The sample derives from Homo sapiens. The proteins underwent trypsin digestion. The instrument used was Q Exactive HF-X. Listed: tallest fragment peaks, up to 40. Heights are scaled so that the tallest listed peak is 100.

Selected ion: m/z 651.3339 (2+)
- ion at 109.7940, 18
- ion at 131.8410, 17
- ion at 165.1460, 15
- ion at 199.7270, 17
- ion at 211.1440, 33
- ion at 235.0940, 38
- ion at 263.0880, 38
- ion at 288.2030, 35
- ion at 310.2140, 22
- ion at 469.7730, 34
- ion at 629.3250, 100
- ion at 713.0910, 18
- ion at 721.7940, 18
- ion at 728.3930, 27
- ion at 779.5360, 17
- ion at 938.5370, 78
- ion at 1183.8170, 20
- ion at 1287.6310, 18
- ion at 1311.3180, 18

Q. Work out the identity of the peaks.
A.
y5	629.3250
y8	938.5370
a2	235.0940
b2	263.0880
y2	288.2030
y8^2+	469.7730
internal-PL	211.1440
y6	728.3930
internal-PLV	310.2140

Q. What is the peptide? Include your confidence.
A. C(+45.99)LTPLVPEDLR (prob. 0.99)

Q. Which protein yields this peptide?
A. Double-strand-break repair protein rad21 homolog (RAD21, O60216), residues 392 to 402.